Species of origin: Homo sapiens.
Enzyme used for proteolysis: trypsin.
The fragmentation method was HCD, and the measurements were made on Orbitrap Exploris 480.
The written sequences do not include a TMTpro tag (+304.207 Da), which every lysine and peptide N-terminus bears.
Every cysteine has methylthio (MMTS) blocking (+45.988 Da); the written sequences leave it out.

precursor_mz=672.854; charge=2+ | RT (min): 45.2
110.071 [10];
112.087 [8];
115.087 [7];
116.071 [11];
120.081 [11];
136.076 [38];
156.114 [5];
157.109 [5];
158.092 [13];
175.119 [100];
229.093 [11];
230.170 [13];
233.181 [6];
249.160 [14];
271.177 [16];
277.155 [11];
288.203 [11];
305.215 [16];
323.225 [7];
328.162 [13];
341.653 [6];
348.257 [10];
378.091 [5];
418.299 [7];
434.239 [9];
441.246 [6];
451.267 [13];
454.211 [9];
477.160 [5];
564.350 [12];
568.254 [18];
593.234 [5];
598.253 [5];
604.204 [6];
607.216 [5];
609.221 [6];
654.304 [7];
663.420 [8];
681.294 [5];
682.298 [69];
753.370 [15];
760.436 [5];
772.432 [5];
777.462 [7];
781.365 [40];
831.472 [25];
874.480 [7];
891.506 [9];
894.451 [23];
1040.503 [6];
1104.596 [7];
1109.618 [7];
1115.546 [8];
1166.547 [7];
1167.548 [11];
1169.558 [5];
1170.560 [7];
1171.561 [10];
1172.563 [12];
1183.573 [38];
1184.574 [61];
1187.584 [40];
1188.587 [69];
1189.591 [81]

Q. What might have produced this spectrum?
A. CNNVLYIR
Reliability: confident, 99%

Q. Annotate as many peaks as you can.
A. {"112.09": "R-17 immonium", "136.08": "Y immonium", "157.11": "y1-18", "158.09": "y1-17", "175.12": "y1", "229.09": "int. NN", "249.16": "int. LY-28", "271.18": "y2-17", "277.16": "int. LY", "288.20": "y2", "305.22": "cleaved tag", "328.16": "int. NNV", "434.24": "y3-17", "441.25": "int. NNVL", "451.27": "y3", "454.21": "b1", "564.35": "y4", "568.25": "b2", "654.30": "a3", "663.42": "y5", "682.30": "b3", "753.37": "a4", "760.44": "y6-17", "777.46": "y6", "781.37": "b4", "874.48": "y7-17", "891.51": "y7", "894.45": "b5"}

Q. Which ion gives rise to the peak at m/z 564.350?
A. The annotation at m/z 564.350 is y4, which stands for the last 4 residues (LYIR), charge 1+.